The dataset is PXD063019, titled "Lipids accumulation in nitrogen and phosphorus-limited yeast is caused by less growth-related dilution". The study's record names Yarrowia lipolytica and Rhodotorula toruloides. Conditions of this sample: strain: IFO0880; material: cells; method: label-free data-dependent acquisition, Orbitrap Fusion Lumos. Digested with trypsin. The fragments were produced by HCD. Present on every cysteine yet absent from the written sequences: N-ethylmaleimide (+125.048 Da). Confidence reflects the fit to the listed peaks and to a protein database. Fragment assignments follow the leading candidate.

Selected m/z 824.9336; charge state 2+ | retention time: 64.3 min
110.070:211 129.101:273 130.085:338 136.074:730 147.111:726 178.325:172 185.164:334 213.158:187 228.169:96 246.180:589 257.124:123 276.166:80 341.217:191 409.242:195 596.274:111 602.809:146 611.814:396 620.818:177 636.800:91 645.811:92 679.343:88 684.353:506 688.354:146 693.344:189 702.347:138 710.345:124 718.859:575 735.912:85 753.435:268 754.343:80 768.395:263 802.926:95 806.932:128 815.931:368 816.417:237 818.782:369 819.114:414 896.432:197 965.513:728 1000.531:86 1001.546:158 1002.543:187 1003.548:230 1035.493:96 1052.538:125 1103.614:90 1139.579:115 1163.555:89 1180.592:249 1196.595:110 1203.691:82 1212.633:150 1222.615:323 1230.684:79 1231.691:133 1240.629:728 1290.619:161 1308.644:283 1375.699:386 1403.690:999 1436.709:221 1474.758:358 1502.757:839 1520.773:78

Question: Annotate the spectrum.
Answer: 147.111 y1 +K, 246.180 y2 +V, 409.242 y3 +Y, 684.353 y6 +SST, 896.432 y8 +PD, 1180.592 y11 +GAR, 1308.644 y12 +Q, 1436.709 y13 +Q, 718.859 y13++, 768.395 y14++ +V, 213.158 b2 +IV, 341.217 b3 +Q, 753.435 b7, 965.513 b9 +PD, 1052.538 b10 +S, 1139.579 b11 +S, 1240.629 b12 +T, 620.818 b12++, 1403.690 b13 +Y, 702.347 b13++, 1502.757 b14 +V, 129.101 y1-H2O, 130.085 y1-NH3, 228.169 y2-H2O, 1035.493 y9-NH3, 1163.555 y11-NH3, 710.345 y13-NH3++, 1222.615 b12-H2O, 611.814 b12-H2O++, 693.344 b13-H2O++, 185.164 a2, 1212.633 a12, 1375.699 a13, 1474.758 a14, 815.931 p-H2O++, 816.417 p-NH3++, 257.124 internal QQ, 136.074 imm. Y

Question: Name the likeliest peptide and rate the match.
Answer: IVQQGARPDSSTYVK
Match confidence: confident